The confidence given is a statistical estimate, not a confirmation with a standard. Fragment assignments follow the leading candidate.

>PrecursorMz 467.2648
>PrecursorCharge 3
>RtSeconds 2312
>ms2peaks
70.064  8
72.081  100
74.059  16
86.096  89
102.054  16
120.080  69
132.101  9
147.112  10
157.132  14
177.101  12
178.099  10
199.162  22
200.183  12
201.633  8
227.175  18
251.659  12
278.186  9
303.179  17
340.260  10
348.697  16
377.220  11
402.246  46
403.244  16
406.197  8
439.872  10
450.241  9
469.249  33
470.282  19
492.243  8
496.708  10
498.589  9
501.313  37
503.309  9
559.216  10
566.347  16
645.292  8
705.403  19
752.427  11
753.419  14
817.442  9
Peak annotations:
P immonium	70.064
V immonium	72.081
L/I immonium	86.096
E immonium	102.054
F immonium	120.080
b2	227.175
y2	303.179
y3	402.246
y4	501.313
b5	566.347
y6	705.403
Candidate sequences:
  LLELPEGFVVQR - fair, 65%
  LLEIPEGFVVQR - speculative, 35%
Observed mass: 1398.773 Da

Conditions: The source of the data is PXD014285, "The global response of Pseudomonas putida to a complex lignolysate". In terms of species, the sample is from Pseudomonas putida KT2440. Conditions of this sample: strain: KT2440; material: cell pellet; time: 10 hours. Digestion: trypsin. Tandem mass spectra were obtained on 6550 iFunnel Q-TOF LC/MS.